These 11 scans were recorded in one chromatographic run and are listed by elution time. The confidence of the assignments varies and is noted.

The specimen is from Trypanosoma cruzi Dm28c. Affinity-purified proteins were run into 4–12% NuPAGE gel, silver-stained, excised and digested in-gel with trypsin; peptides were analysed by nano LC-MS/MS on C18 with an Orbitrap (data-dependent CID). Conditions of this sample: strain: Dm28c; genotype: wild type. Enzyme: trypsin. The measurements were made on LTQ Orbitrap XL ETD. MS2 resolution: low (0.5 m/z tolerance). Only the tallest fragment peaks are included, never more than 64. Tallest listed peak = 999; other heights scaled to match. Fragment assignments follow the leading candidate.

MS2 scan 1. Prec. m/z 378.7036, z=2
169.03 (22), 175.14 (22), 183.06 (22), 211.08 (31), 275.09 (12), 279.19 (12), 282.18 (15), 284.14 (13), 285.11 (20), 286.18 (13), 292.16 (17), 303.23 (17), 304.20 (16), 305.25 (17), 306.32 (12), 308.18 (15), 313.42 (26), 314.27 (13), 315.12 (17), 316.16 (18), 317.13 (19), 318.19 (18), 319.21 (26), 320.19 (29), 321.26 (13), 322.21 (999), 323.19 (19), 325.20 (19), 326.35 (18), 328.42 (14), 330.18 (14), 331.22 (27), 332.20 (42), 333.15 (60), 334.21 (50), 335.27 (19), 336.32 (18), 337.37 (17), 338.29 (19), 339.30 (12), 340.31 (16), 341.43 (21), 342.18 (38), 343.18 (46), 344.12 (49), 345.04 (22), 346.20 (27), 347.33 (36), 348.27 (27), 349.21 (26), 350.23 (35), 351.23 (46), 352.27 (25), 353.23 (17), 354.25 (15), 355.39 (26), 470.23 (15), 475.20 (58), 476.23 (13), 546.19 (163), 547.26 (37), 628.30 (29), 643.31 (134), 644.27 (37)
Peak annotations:
175.14,y1 +R
475.20,y4 +DGQ
546.19,y5 +A
643.31,y6 +P
322.21,y6++
211.08,b2 +IP
342.18,y3-H2O
343.18,y3-NH3
183.06,a2
476.23,y4 M+1
547.26,y5 M+1
644.27,y6 M+1
Assignment: IPADGQR (likely)
Measured neutral mass: 755.393 Da

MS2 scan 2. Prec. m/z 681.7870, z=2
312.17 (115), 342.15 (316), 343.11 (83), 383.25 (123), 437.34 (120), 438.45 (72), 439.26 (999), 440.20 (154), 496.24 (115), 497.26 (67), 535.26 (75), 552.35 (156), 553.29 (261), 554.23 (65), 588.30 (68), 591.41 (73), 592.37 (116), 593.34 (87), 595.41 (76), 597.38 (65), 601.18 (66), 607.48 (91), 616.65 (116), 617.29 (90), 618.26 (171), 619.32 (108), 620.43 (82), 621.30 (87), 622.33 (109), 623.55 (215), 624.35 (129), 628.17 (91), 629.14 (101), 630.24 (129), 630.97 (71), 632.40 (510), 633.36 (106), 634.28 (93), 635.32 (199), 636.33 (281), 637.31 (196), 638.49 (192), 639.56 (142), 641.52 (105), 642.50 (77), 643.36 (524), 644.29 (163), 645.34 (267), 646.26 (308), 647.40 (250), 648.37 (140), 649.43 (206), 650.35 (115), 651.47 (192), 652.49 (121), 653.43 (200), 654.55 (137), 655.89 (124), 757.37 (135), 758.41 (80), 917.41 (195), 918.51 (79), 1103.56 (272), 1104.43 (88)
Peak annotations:
312.17,y2 +HR
383.25,y3 +A
643.36,y5 +PY
757.37,y6 +N
917.41,y7 +C(cam)
1103.56,y9 +GE
552.35,y9++
632.40,y10++ +C(cam)
588.30,b5-H2O
644.29,y5 M+1
758.41,y6 M+1
918.51,y7 M+1
1104.43,y9 M+1
Assignment: VC(cam)GEC(cam)NPYAHR (near certain)
Elemental formula: C55H83N19O18S2; Theoretical neutral mass: 1361.5605 Da; Organism: Trypanosoma cruzi; Measured neutral mass: 1361.559 Da

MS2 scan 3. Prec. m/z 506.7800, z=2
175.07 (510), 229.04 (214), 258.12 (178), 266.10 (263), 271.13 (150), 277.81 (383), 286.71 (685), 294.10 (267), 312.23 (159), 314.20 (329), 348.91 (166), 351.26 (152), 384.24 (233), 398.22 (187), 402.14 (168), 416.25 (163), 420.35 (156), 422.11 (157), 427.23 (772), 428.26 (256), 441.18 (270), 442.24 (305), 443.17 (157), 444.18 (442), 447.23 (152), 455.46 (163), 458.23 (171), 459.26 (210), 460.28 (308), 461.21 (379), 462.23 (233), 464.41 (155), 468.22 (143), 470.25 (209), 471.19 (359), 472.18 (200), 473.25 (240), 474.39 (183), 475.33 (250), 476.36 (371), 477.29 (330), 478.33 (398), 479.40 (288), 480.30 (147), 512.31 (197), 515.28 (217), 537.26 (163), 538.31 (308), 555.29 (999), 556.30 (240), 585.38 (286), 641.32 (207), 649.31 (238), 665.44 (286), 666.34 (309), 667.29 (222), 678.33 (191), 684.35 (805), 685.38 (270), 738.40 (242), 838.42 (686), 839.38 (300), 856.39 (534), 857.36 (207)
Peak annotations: no ion series assigned
Assignment: no reliable match
Measured neutral mass: 1011.545 Da

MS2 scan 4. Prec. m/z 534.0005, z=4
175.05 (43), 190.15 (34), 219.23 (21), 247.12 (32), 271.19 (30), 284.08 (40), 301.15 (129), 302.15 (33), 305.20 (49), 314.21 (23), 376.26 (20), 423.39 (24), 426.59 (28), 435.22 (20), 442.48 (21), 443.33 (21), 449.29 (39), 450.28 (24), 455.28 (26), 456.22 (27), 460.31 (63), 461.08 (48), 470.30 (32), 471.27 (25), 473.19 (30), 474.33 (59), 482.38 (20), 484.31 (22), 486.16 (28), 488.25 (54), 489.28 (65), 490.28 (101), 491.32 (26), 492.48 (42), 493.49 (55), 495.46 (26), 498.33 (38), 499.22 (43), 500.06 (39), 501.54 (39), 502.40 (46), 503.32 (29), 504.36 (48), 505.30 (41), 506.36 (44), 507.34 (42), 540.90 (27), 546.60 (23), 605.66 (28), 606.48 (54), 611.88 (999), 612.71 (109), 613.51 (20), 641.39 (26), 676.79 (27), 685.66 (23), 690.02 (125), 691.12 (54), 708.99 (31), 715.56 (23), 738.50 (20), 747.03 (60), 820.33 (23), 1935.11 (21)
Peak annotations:
175.05,y1 +R
690.02,y12++
747.03,y13++ +N
611.88,y16+++ +PDK
301.15,b2 +YH
455.28,b8++
676.79,b12++
Assignment: YHPDKNPGDQEAAEMFKR (near certain)
Elemental formula: C92H137N27O30S; Theoretical neutral mass: 2131.9745 Da; Measured neutral mass: 2131.973 Da

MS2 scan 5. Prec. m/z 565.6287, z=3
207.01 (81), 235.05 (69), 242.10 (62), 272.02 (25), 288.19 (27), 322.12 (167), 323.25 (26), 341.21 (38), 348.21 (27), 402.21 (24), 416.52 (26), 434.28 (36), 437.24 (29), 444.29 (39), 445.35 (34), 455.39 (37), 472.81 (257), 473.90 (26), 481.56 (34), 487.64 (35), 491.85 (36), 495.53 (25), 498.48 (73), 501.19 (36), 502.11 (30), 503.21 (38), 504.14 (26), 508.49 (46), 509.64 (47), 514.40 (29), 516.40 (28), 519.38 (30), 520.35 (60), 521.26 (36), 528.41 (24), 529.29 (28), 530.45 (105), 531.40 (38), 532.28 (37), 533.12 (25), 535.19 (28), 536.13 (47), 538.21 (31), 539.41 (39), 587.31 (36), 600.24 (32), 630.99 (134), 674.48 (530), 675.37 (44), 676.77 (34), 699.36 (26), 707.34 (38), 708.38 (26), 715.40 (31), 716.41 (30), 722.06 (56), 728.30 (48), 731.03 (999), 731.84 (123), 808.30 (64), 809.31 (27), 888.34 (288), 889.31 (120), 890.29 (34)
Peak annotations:
503.21,y4
630.99,y11++
674.48,y12++ +S
731.03,y13++ +I
235.05,b2 +AY
348.21,b3 +I
207.01,a2
Assignment: AYISSLVESNKEQAR (very likely)
Elemental formula: C72H119N21O26; Theoretical neutral mass: 1693.8635 Da; Organism: Trypanosoma cruzi; Measured neutral mass: 1693.864 Da

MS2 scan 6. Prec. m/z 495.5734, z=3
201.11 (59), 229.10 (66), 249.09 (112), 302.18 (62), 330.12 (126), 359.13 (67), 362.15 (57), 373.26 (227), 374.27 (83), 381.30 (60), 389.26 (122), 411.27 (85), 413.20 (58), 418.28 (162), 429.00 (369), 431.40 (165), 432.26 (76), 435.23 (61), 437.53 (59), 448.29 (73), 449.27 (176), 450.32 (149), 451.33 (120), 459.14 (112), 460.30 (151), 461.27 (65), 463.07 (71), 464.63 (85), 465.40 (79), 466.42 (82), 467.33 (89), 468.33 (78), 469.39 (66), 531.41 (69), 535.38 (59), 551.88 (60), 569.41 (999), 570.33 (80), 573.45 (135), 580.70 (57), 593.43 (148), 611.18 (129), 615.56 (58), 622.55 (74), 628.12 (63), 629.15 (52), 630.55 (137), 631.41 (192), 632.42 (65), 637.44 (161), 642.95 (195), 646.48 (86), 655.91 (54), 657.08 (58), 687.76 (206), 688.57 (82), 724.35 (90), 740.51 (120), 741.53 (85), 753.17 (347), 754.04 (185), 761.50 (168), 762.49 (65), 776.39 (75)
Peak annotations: no ion series assigned
Assignment: no confident match
Measured neutral mass: 1483.698 Da

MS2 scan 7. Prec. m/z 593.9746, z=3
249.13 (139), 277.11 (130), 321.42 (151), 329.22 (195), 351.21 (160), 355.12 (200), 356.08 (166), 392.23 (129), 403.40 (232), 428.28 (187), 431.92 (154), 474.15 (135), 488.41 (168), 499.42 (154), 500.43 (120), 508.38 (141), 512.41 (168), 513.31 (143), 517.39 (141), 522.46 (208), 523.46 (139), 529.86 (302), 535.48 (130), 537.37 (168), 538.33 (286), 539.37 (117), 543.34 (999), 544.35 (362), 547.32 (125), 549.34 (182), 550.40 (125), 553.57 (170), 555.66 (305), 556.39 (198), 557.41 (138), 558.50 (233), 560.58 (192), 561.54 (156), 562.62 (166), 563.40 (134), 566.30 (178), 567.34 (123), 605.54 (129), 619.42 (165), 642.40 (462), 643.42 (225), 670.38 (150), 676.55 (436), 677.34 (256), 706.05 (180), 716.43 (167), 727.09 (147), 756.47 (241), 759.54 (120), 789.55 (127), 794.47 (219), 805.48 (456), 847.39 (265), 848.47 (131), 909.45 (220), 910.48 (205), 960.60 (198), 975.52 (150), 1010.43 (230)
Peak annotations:
329.22,y3 +PGR
428.28,y4 +V
543.34,y5 +D
642.40,y6 +V
805.48,y7 +Y
403.40,y7++
431.92,b8++
975.52,b9 +I
488.41,b9++
619.42,b11++ +YV
676.55,b12++ +D
544.35,y5 M+1
643.42,y6 M+1
Assignment: KPGAVM(ox)DFIYVDVPGR (very likely)
Elemental formula: C81H126N20O23S; Theoretical neutral mass: 1778.9025 Da; Organism: Trypanosoma cruzi; Measured neutral mass: 1778.902 Da

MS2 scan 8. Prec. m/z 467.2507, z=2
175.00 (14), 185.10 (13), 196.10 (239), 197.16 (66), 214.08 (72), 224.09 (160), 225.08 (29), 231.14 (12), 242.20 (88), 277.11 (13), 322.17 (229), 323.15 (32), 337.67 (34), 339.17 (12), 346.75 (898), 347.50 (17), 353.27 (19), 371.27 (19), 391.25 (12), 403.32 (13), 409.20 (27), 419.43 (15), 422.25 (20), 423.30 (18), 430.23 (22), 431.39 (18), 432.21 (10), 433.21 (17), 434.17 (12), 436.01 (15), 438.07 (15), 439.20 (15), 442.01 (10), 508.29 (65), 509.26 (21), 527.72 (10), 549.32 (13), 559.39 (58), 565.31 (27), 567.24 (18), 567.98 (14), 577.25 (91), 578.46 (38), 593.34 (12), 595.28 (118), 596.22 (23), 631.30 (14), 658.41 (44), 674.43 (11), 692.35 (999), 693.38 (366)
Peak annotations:
508.29,y3 +WFR
595.28,y4 +S
692.35,y5 +P
346.75,y5++
242.20,b2 +QL
577.25,y4-H2O
337.67,y5-H2O++
224.09,b2-H2O
409.20,b4-NH3
214.08,a2
322.17,y2 or b3-NH3
509.26,y3 M+1
596.22,y4 M+1
693.38,y5 M+1
Assignment: QLPSWFR (near certain)
Elemental formula: C45H64N12O10; Theoretical neutral mass: 932.4868 Da; Organism: Trypanosoma cruzi; Measured neutral mass: 932.487 Da

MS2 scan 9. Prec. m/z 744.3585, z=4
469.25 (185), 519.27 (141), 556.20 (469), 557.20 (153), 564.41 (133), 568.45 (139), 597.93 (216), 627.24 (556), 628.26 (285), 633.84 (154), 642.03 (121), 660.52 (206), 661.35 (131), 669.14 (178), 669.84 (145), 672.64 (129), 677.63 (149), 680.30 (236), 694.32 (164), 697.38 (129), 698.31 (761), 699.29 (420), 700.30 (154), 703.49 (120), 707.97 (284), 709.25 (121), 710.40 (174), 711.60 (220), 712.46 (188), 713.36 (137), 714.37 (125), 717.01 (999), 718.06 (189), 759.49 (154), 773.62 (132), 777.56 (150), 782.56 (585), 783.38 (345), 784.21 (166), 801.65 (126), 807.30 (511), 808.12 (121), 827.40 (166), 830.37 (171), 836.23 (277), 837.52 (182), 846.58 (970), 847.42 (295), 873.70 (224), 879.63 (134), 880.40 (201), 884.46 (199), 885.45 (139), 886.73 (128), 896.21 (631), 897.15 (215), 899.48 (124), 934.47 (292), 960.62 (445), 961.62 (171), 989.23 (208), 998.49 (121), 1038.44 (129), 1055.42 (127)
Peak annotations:
469.25,y3 +MYR
556.20,y4 +S
627.24,y5 +A
698.31,y6 +A
827.40,y7 +E
884.46,y8 +G
998.49,y9 +N
1055.42,y10 +G
1038.44,b9
782.56,b14++
846.58,b15++ +Q
896.21,b16++ +V
960.62,b17++ +E
807.30,b23+++
717.01,b20+++ or b13-H2O++
557.20,y4 M+1
628.26,y5 M+1
699.29,y6 M+1
885.45,y8 M+1
Assignment: EIQHTKDEGDALLLQVEGNGEAASMYR (near certain)
Elemental formula: C125H200N36O46S; Theoretical neutral mass: 2973.4138 Da; Organism: Trypanosoma cruzi; Measured neutral mass: 2973.405 Da

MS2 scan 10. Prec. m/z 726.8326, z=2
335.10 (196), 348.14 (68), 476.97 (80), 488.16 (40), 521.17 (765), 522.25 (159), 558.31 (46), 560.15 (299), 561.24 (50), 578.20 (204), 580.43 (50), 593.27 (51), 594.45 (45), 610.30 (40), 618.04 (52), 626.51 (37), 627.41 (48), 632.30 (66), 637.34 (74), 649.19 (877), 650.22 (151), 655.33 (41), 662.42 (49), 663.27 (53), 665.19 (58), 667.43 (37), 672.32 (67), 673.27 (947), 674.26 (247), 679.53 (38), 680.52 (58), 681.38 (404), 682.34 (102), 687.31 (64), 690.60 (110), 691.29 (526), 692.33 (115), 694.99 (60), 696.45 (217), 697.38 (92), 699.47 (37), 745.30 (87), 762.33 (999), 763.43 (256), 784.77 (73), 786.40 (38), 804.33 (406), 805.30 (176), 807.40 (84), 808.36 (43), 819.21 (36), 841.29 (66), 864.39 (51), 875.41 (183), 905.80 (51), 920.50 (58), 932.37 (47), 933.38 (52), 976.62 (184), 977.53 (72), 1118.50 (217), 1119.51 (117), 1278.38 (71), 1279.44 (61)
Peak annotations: no ion series assigned
Assignment: no confident match
Measured neutral mass: 1451.651 Da

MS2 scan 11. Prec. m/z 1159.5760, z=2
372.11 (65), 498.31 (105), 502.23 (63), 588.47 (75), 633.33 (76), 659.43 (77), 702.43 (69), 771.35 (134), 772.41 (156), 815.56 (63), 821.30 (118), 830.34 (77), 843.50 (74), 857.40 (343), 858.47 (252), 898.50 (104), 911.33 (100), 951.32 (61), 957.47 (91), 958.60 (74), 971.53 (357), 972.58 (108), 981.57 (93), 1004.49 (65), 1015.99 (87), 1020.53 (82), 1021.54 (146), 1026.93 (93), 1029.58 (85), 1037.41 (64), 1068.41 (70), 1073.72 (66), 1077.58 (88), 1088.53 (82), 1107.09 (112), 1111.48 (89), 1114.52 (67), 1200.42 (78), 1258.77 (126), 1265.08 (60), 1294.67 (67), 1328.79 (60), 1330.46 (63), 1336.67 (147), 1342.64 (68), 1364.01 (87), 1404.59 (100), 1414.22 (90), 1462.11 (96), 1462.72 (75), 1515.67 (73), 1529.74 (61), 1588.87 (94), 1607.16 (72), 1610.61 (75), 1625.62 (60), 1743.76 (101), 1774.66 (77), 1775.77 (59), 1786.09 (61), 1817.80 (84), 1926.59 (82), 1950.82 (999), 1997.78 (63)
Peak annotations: no ion series assigned
Assignment: no reliable match
Measured neutral mass: 2317.137 Da